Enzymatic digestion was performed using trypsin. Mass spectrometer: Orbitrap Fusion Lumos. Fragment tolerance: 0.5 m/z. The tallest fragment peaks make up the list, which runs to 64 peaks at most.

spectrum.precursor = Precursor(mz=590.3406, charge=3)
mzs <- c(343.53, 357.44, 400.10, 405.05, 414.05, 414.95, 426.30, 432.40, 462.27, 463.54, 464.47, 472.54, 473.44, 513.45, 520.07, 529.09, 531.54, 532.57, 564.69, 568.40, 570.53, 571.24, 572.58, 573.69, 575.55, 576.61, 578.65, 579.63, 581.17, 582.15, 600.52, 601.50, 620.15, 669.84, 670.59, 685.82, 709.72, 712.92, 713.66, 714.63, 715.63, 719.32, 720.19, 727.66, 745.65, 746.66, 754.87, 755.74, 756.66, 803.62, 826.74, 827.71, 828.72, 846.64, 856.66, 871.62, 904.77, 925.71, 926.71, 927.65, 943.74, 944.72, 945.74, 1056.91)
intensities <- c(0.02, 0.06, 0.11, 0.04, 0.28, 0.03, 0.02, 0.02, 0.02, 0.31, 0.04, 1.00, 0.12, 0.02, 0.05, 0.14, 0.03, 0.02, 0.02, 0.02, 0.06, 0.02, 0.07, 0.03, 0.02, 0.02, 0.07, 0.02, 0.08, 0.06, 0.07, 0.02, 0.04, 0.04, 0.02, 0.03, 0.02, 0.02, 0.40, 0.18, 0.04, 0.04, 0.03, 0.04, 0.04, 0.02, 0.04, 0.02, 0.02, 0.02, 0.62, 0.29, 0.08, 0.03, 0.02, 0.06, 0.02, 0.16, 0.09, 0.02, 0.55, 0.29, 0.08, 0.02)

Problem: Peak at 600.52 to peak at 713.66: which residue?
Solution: Gap: 113.14 | Match: leucine or isoleucine (L/I) | Residue mass: 113.08

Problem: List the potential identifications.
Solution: DKGVSLLLPTDVVVADK
Match confidence: 99%

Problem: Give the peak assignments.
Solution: 472.54 is y9++ | 826.74 is b8 | 943.74 is y9 | 713.66 is b7 | 463.54 is y9-H2O++ | 944.72 is y9 iso1 | 414.05 is b8++ | 714.63 is b7 iso1 | 925.71 is y9-H2O | 529.09 is y10++ | 926.71 is y9-H2O iso1 | 600.52 is b6 | 572.58 is a6 | 570.53 is b11++ | 357.44 is b7++ | 719.32 is b14++ | 620.15 is b12++ | 727.66 is y7-H2O | 531.54 is y5 | 846.64 is y8 | 432.40 is y4 | 1056.91 is y10 | 601.50 is b6 iso1

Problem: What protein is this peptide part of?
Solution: Phosphoglycerate kinase (SELMODRAFT_267533, D8RLH8), residues 325 to 341; the same sequence is also encoded elsewhere (other genes: 1).

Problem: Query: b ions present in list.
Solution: b6, b7, b8, b11, b12 and b14.

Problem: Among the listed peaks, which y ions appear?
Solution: y4, y5, y8, y9 and y10.

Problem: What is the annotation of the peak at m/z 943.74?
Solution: That peak, m/z 943.74, is y9: the last 9 residues (PTDVVVADK), charge 1+.